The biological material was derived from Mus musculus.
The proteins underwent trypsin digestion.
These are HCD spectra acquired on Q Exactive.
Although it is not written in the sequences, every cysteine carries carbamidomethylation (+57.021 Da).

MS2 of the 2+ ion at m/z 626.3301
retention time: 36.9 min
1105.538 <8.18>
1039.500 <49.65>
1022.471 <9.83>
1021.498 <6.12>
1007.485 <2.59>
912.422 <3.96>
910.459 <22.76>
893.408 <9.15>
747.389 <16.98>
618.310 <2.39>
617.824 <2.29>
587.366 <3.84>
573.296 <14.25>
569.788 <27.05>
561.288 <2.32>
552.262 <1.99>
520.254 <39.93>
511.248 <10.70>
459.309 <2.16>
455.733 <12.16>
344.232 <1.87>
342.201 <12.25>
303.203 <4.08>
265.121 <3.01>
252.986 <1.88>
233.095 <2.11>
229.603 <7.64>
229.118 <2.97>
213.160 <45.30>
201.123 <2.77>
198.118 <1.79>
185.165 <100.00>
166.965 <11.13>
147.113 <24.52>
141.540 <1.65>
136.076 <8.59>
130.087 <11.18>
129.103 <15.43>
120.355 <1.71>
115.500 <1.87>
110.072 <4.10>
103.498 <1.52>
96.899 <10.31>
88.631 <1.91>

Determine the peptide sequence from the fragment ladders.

Since the precursor at m/z 626.3301 has charge 2+, its neutral mass is 1250.646 Da.

Take water plus a proton (19.018) as the start and read the y series from the C-terminus:
y1 147.113: +128.095 = K
y? 303.203: +156.090 = a gap that fits R, or G + V (order open)
y? 459.309: +156.106 = R
y? 587.366: +128.057 = Q
y? 747.389: +160.023 = C(+57.02)
y? 910.459: +163.070 = Y
y? 1039.500: +129.041 = E
Subtracting the last y ion from MH+: 212.15 = a gap that fits L/I + V (order open)

b ladder from the N-terminus, baseline proton = 1.007:
b2 213.160: +212.153 = a gap that fits L/I + V (order open)
b3 342.201: +129.041 = E
b? 1105.538: +763.337 = residues left unassigned
From the last b ion to the whole peptide (MH+, less water): 128.10 = K

What the steps support is [212.153]EYCQR[156.090]K; they leave the rest open.

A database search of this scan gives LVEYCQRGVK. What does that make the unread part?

The gap of 212.153 is LV, calculated 212.152.
The gap of 156.090 is GV, calculated 156.090.
The peptide's calculated mass is 1250.644 Da.

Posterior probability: 0.99
Marked peaks:
| m/z | ion |
|---|---|
| 147.113 | y1 +K |
| 303.203 | y3 +GV |
| 459.309 | y4 +R |
| 587.366 | y5 +Q |
| 747.389 | y6 +C |
| 910.459 | y7 +Y |
| 455.733 | y7²⁺ |
| 1039.500 | y8 +E |
| 520.254 | y8²⁺ |
| 569.788 | y9²⁺ +V |
| 213.160 | b2 +LV |
| 342.201 | b3 +E |
| 1105.538 | b9 |
| 129.103 | y1-H2O |
| 130.087 | y1-NH3 |
| 1021.498 | y8-H2O |
| 1022.471 | y8-NH3 |
| 511.248 | y8-H2O²⁺ |
| 185.165 | a2 |
| 617.824 | prec-NH3²⁺ |
| 201.123 | int. VE-CO |
| 229.118 | int. VE |
| 136.076 | imm(Y) |